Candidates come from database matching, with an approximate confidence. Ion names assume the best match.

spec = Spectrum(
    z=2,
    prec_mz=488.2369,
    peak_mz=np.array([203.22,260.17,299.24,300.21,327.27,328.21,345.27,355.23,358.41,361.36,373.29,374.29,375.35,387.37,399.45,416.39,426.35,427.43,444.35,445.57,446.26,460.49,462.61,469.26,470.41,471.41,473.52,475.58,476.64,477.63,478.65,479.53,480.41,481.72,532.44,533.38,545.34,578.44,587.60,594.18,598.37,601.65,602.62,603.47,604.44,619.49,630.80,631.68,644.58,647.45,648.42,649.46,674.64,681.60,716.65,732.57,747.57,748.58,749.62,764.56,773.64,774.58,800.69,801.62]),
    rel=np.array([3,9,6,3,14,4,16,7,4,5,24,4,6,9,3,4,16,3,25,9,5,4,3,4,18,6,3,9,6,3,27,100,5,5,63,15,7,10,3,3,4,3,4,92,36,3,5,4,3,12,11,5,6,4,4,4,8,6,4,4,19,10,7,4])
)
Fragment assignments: y2 +WR (361.36), y3 +N (475.58), y4 +G (532.44), y5 +A (603.47), y7 +GL (773.64), y7 2+ (387.37), b2 +SD (203.22), b3 +G (260.17), b4 +L (373.29), b5 +A (444.35), b4-H2O (355.23), b5-H2O (426.35), b7-NH3 (598.37), a5 (416.39), p-H2O 2+ (479.53), b4 iso1 (374.29), b5-H2O iso1 (427.43), y4 iso1 (533.38), y5 iso1 (604.44), y7 iso1 (774.58)
Peptide candidates: {"SDGLAGNWR": "high, 99%"}
PTMs: none
Chemical formula: C41H62N14O14
Monoisotopic mass: 974.4570 Da
Share of listed intensity explained: 62%
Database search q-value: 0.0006
Order taken from the database: S1-D2, W8-R9

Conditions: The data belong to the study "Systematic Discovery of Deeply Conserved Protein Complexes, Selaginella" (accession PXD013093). The sample derives from Selaginella moellendorffii. Proteins were cut into peptides with trypsin. Spectrometer: Orbitrap Fusion Lumos. Expect fragment mass errors of up to 0.5 m/z.